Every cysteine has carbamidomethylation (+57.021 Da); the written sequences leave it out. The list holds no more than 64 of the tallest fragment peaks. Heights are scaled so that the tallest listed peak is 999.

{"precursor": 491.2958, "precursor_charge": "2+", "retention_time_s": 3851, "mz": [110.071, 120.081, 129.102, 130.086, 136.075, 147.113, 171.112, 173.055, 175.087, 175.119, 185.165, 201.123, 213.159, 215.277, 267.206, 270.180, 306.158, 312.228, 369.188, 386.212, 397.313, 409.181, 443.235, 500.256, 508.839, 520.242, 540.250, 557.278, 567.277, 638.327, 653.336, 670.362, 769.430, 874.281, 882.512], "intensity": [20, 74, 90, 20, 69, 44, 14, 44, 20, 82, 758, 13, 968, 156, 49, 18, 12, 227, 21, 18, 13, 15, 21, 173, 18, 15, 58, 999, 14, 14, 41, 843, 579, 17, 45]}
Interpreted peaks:
175.12 y1 +R
386.21 y3 +PN
443.24 y4 +G
500.26 y5 +G
557.28 y6 +G
670.36 y7 +I
769.43 y8 +V
882.51 y9 +L
213.16 b2 +VL
312.23 b3 +V
369.19 y3-NH3
540.25 y6-NH3
653.34 y7-NH3
185.17 a2
171.11 internal IG
270.18 internal VIG
Sequences that fit: {"VLVIGGGPNR": 0.99}
Mods: none
Cleavages seen: 8 of 9
Order not shown by the fragments: P8-N9

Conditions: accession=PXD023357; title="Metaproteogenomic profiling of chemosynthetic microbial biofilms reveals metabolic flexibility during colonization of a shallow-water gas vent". Experimental condition: organism: microbial mat metagenome (Epsilon- and Gammaproteobacteria); material: filamentous microbial biofilm; setting: shallow-water marine gas vent, about 3 m depth; extract: total protein, Laemmli buffer and urea, in-gel trypsin digest; method: label-free nanoLC-MS/MS, C18, Q Exactive HF, data-dependent acquisition. Enzymatic digestion was performed using trypsin.